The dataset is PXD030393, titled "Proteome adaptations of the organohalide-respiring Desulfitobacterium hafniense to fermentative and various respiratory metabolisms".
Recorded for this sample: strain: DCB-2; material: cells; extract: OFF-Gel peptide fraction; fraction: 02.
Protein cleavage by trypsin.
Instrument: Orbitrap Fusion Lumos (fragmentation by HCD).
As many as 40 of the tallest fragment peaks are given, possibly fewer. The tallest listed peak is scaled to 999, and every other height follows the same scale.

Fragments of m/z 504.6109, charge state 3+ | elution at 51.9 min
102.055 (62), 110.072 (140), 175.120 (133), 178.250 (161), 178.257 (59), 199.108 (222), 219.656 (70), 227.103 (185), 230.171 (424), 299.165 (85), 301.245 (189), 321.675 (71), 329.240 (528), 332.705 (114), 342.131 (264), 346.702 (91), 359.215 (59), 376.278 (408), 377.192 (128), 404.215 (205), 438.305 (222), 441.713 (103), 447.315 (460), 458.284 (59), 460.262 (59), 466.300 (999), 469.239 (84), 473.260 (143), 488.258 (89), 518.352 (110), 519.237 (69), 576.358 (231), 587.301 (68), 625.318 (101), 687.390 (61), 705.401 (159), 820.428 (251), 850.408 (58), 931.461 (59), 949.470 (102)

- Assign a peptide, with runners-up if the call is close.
  [TMT6plex]-VHPEDEEAK[TMT6plex] [firm]

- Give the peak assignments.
  b2 at 466.300; b1 at 329.240; y2 at 447.315; whole tag at 230.171; y1 at 376.278; internal PED at 342.131; y5 at 820.428; y3 at 576.358; internal PE-28 at 199.108; a2 at 438.305; b5^2 at 404.215; a1 at 301.245; internal PE at 227.103; y4 at 705.401; imm. H at 110.072; y6 at 949.470; b4^2 at 346.702; imm. E at 102.055; y4-18 at 687.390; y6-18 at 931.461

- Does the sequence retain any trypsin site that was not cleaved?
  Zero.

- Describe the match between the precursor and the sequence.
  The error is +5.0 ppm, given a calculated m/z of 504.6084.

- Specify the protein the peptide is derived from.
  Alanine--tRNA ligase (alaS, Q24UT2), residues 125 to 133.